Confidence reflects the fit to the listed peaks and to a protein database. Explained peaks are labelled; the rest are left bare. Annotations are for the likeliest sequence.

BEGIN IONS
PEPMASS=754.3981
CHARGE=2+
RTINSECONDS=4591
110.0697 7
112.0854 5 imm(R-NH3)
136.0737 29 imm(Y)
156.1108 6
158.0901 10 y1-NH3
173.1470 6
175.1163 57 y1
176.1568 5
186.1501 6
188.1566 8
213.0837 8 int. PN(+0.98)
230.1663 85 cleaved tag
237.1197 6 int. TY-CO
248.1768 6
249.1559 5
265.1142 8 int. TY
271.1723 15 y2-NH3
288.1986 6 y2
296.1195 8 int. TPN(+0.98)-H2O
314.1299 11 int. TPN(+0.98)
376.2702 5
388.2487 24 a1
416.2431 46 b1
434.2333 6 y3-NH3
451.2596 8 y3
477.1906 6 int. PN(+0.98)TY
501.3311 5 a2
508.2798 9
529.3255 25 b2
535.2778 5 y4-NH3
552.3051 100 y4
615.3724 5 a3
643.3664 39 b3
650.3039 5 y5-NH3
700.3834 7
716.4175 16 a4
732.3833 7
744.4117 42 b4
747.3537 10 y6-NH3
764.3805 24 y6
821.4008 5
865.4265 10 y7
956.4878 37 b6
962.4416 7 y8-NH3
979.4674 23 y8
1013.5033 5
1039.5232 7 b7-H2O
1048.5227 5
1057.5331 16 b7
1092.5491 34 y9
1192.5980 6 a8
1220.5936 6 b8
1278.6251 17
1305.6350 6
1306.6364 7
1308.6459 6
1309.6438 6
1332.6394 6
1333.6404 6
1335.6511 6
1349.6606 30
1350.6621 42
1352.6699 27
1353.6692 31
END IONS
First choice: (+229.16)-WLNTPN(+0.98)TYLR, 0.99
Mods: a TMT 6/10/11-plex tag on the N-terminus and deamidation on N6
Formula: C67[13C]4H107N16[15N]O19
Theoretical neutral mass: 1506.8034 Da
From protein: Beta-adducin (Add2, Q9QYB8)
Location: 433-442
Precursor neutral mass: 1506.782 Da

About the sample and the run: The sample was sourced from Mus musculus. Sample conditions: run type: fraction series; material: striatum; mixed conditions: vehicle + L-dopa and sitagliptin + L-dopa; fraction: fraction 11. Enzymatic digestion was performed using trypsin. Run on Orbitrap Exploris 240, fragmented with HCD.